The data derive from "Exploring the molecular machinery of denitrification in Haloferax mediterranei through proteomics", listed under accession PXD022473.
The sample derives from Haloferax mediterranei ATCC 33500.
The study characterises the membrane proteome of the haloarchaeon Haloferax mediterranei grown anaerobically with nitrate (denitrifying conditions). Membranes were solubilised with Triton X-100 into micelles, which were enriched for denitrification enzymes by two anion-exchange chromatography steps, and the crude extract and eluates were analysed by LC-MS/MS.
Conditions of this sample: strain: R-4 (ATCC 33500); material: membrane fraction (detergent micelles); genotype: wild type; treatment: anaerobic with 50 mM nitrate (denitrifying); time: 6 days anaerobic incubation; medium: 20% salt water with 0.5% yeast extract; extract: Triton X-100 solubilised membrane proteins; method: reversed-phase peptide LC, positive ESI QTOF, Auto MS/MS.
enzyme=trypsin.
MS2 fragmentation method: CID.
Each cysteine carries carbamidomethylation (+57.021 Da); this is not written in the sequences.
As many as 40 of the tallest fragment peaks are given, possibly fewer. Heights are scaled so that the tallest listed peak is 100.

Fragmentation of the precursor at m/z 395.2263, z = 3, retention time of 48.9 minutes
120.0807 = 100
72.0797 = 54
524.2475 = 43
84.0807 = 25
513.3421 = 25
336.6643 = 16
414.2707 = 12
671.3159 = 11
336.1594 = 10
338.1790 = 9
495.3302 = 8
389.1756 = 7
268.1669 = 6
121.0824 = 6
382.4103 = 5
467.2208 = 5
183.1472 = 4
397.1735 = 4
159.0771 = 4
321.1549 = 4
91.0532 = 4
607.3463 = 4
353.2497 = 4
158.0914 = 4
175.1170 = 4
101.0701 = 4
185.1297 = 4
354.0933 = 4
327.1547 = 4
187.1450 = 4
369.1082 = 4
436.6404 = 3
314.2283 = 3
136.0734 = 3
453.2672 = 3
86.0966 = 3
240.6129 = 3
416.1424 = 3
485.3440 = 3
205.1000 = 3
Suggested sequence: KALTVFGEYR (fairly confident, 90%)
PTMs: none | Calculated monoisotopic mass: 1182.6397 Da | Error: +14.6 ppm | Intensity explained: 78% | Backbone bonds with an ion: 6 of 9 | Protein: Phosphoesterase (hflC, I3R2N0) | Taxon: Haloferax mediterranei | Precursor neutral mass: 1182.657 Da
Matched peaks: 175.1170 y1, 338.1790 y2, 467.2208 y3, 524.2475 y4, 671.3159 y5, 336.1594 y5++, 414.2707 b4, 513.3421 b5, 158.0914 y1-NH3, 321.1549 y2-NH3, 327.1547 y5-H2O++, 495.3302 b5-H2O, 485.3440 a5, 185.1297 internal-AL, 72.0797 imm(V), 84.0807 imm(K-NH3), 86.0966 imm(L/I), 120.0807 imm(F), 136.0734 imm(Y), 121.0824 imm(F) isotope